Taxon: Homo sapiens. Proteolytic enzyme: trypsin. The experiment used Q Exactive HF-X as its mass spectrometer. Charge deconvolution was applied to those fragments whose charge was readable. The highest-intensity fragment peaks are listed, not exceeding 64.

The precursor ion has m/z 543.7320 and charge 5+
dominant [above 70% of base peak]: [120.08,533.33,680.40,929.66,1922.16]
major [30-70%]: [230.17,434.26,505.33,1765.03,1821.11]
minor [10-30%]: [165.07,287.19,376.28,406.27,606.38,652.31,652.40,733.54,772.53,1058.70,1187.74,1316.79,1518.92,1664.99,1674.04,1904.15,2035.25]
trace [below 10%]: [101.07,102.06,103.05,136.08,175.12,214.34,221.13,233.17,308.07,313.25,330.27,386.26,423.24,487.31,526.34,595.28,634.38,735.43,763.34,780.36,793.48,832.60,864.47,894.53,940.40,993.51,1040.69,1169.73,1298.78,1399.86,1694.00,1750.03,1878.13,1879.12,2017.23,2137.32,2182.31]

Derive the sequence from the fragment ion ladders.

With m/z 543.7320 and charge 5+, the precursor has a neutral mass of 2713.624 Da.

The y ions, taken from the C-terminus, build up from water plus a proton (19.018):
y1 376.28: +357.26 = K(+229.16)
y2 733.54: +357.26 = K(+229.16)
y3 832.60: +99.06 = V
y4 929.66: +97.06 = P
y5 1058.70: +129.04 = E
y6 1187.74: +129.04 = E
y7 1316.79: +129.05 = E
y8 1674.04: +357.25 = K(+229.16)
y9 1821.11: +147.07 = F
y10 1922.16: +101.05 = T
y11 2035.25: +113.09 = L/I
y12 2182.31: +147.06 = F
Interval from the last y ion to the full peptide (MH+): 532.32 = a gap that may be F + R, after taking off the terminal +229.16 (this step gives no order)

b series | from N-terminus | start H+ (1.007):
b1 287.19: +286.18 = G with the terminal +229.16
b2 434.26: +147.07 = F
b3 533.33: +99.07 = V
b4 680.40: +147.07 = F
b5 793.48: +113.08 = L/I
b6 894.53: +101.05 = T

Calculated mass 2713.623 Da; matched peptide (+229.16)-GFVFITFK(+229.16)EEEPVK(+229.16)K(+229.16). The mass differences alone cannot distinguish L from I.

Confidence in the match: 0.99
Peak identities: 376.28 y1, 733.54 y2, 832.60 y3, 929.66 y4, 1058.70 y5, 1187.74 y6, 1316.79 y7, 1674.04 y8, 1821.11 y9, 1922.16 y10, 2035.25 y11, 2182.31 y12, 287.19 b1, 434.26 b2, 533.33 b3, 680.40 b4, 793.48 b5, 894.53 b6, 1040.69 y5-H2O, 1169.73 y6-H2O, 1298.78 y7-H2O, 1904.15 y10-H2O, 2017.23 y11-H2O, 406.27 a2, 505.33 a3, 652.40 a4, 487.31 int. K(+229.16)E, 606.38 int. TFK(+229.16), 634.38 int. FK(+229.16)E, 735.43 int. TFK(+229.16)E, 102.06 imm E, 120.08 imm F, 230.17 whole tag